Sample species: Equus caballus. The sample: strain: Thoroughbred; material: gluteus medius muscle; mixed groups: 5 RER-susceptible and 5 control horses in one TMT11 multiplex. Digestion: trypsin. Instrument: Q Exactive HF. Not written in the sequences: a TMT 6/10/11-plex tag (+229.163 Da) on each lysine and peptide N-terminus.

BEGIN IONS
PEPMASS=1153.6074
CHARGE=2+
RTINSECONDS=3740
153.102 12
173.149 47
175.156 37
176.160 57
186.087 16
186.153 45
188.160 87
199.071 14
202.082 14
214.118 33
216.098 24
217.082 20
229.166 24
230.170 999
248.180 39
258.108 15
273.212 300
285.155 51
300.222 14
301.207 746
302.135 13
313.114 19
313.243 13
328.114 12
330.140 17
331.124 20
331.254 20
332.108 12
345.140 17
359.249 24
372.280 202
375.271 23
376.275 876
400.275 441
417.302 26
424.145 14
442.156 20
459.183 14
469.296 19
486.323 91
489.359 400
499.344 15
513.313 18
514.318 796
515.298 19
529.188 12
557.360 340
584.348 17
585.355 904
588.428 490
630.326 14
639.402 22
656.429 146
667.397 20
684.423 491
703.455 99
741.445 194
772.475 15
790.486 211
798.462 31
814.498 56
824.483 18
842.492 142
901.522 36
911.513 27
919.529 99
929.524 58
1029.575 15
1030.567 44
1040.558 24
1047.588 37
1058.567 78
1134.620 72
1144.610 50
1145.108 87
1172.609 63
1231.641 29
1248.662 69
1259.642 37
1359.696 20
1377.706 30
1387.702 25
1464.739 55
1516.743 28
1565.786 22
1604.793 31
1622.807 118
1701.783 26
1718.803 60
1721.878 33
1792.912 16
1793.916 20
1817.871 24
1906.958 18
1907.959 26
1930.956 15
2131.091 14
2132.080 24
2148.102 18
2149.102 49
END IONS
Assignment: AVNAVGTSENSQESDVIK
How sure: 99%
Next best: nothing close
Modifications: only the fixed ones | Molecular formula: C91[13C]8H166N24[15N]2O36 | Calculated monoisotopic mass: 2305.2167 Da | Precursor error: -7.1 ppm | Intensity explained: 93% | Backbone bonds with an ion: 17 of 17 | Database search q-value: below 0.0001 | From protein: Myomesin 2 (MYOM2, F7AS17) | Neutral mass: 2305.200 Da | Order not fixed by the main ion series: none
Peaks accounted for:
mz,ion
230.170,intact tag
585.355,b4
376.275,y1
514.318,b3
301.207,b1
684.423,b5
588.428,y3
400.275,b2
489.359,y2
557.360,a4
273.212,a1
790.486,y5
372.280,a2
741.445,b6
656.429,a5
842.492,b7
1622.807,y13
703.455,y4
919.529,y6
486.323,a3
1145.108,precursor-NH3²⁺
1058.567,b9
1134.620,y8
1248.662,y9
1172.609,b10
1718.803,b15
929.524,b8
814.498,a7
1464.739,y11
285.155,int. VNA
1144.610,precursor-H2O²⁺
1030.567,y7-NH3
1259.642,b11
1047.588,y7
901.522,y6-H2O
214.118,int. VN
1721.878,y14
1604.793,y13-H2O
1377.706,y10
1231.641,y9-NH3
1516.743,b13
911.513,b8-H2O
1907.959,y16 13C
1701.783,b15-NH3
1387.702,b12
1040.558,b9-H2O
216.098,int. SQ
359.249,y1-NH3
1817.871,b16
1565.786,y12
331.124,int. SEN
1793.916,y15 13C
667.397,b5-NH3
217.082,int. SE
1359.696,y10-H2O
313.114,int. SEN-H2O
824.483,b7-H2O
1906.958,y16
345.140,int. SQE
330.140,int. NSQ
1792.912,y15
186.087,int. NA
258.108,int. QE
772.475,y5-H2O
1029.575,y7-H2O
1930.956,b17
459.183,int. ENSQ
202.082,int. NS
199.071,int. SE-H2O
302.135,int. SDV
332.108,int. ESD